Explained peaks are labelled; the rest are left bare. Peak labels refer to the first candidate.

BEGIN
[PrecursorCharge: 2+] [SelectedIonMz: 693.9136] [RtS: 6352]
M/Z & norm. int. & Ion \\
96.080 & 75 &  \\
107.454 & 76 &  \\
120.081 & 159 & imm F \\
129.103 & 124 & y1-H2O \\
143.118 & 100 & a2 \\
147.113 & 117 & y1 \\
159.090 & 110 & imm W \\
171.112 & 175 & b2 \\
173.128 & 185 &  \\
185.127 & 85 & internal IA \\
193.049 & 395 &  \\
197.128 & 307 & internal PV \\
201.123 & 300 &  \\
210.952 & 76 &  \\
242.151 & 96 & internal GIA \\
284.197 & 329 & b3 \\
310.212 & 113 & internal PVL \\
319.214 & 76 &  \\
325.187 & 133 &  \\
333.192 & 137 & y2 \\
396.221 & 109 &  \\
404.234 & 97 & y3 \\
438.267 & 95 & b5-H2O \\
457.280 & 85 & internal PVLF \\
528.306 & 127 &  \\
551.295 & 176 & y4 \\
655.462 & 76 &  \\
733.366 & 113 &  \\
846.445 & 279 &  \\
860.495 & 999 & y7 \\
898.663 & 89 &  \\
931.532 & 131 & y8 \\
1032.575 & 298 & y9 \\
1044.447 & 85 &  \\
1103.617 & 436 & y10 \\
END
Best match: LGIATAPVLFAWK [0.90]
Modified residues: none
Chemical formula: C69H107N15O15
Mass error: +4.0 ppm
Intensity explained: 66%
Bond coverage: 9 of 12
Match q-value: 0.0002
Source protein: Hexaprenyl pyrophosphate synthase, mitochondrial (COQ1, P18900)
Protein positions: 386-398
Protein's organism: Saccharomyces cerevisiae
Observed mass: 1385.813 Da

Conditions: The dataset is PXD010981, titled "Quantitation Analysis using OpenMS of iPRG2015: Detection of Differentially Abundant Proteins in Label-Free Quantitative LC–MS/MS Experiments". The material is from Saccharomyces cerevisiae. Recorded for this sample: strain: S288c (ATCC 204508); material: tryptic digest of whole cells with spiked-in protein digests; spike-in mixture: sample 1. Protein cleavage by trypsin. The peptide ions were fragmented by HCD; the mass spectrometer was Q Exactive.